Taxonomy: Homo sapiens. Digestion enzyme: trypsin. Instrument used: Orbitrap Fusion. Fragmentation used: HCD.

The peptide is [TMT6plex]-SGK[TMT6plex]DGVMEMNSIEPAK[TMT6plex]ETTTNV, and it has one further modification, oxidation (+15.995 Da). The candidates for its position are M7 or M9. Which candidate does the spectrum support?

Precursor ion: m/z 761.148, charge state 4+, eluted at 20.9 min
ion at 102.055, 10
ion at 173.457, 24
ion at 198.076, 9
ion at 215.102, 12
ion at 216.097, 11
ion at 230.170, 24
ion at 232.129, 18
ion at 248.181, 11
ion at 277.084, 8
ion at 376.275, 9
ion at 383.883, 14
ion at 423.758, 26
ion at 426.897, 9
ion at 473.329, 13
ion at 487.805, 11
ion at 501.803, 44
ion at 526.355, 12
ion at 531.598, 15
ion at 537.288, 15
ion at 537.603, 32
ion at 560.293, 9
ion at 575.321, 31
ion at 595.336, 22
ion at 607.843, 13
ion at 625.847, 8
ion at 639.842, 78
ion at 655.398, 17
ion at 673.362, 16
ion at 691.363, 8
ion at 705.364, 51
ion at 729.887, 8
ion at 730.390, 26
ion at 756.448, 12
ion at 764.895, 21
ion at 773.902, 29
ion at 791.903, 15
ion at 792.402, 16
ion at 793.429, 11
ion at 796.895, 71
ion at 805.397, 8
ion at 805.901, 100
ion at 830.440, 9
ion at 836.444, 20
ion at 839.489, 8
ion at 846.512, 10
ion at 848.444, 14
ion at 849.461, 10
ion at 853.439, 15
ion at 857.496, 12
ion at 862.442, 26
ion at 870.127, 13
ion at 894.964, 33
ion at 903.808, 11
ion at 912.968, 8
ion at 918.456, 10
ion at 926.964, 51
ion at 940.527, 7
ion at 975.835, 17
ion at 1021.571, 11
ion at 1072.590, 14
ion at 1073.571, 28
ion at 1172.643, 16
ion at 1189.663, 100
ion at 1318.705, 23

When tested against b7^2+ at 575.321 and b8^2+ at 639.842, the placement at M7 holds and the placement at M9 does not. The modification is placed on M7, which gives [TMT6plex]-SGK[TMT6plex]DGVM[Oxidation]EMNSIEPAK[TMT6plex]ETTTNV.

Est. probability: 0.98
Fragment ions: 102.055 = imm E; 215.102 = y2-NH3; 216.097 = int TN; 230.170 = tag ion; 232.129 = y2; 277.084 = int M[Oxidation]E; 423.758 = b4^2+; 501.803 = b6^2+; 526.355 = int PAK[TMT6plex]; 575.321 = b7^2+; 595.336 = y9^2+; 639.842 = b8^2+; 655.398 = int EPAK[TMT6plex]; 705.364 = b9^2+; 756.448 = int PAK[TMT6plex]ET; 793.429 = b16^3+; 796.895 = b11-H2O^2+; 805.901 = b11^2+; 836.444 = b17^3+; 846.512 = b4; 853.439 = b12-H2O^2+; 857.496 = int PAK[TMT6plex]ETT; 862.442 = b12^2+; 870.127 = b18^3+; 903.808 = b19^3+; 918.456 = b13-NH3^2+; 926.964 = b13^2+; 1021.571 = y7; 1172.643 = y9-NH3; 1189.663 = y9; 1318.705 = y10